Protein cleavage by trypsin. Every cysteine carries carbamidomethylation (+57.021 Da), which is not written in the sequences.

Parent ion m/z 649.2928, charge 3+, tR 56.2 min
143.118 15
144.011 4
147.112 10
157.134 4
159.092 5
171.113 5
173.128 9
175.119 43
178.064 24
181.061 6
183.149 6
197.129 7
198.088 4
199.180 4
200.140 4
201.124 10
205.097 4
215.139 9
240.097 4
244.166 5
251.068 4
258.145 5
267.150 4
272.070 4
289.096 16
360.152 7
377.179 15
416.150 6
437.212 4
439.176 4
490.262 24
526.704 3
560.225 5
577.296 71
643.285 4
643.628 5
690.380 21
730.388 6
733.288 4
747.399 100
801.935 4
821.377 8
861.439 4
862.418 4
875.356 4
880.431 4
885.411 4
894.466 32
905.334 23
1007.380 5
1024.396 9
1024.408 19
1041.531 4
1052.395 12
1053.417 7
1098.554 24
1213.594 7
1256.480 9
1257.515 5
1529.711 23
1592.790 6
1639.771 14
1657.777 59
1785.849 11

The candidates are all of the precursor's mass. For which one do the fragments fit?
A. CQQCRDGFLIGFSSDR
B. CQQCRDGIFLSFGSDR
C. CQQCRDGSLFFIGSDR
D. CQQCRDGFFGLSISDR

Chosen: D (CQQCRDGFFGLSISDR). Matched b and y ion counts: 14 for A, 11 for B, 11 for C and 19 for D.

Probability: 0.99
Explained peaks: 747.399 [y7]; 577.296 [y5]; 1657.777 [y14]; 175.119 [y1]; 894.466 [y8]; 490.262 [y4]; 1098.554 [y10]; 1529.711 [y13]; 905.334 [b7]; 690.380 [y6]; 1024.408 [a8]; 289.096 [b2]; 377.179 [y3]; 143.118 [internal GL-CO]; 1639.771 [y14-H2O]; 1052.395 [b8]; 1785.849 [y15]; 201.124 [internal LS]; 173.128 [internal LS-CO]; 1256.480 [b10]; 360.152 [y3-NH3]; 1213.594 [y11]; 416.150 [b6-NH3^2]; 171.113 [internal GL]; 560.225 [internal QCRD]; 643.628 [prec-NH3^3]; 258.145 [internal GLS]; 272.070 [b2-NH3]; 733.288 [b5]; 205.097 [internal GF]; 643.285 [prec-H2O^3]; 1041.531 [y9]; 526.704 [b8^2]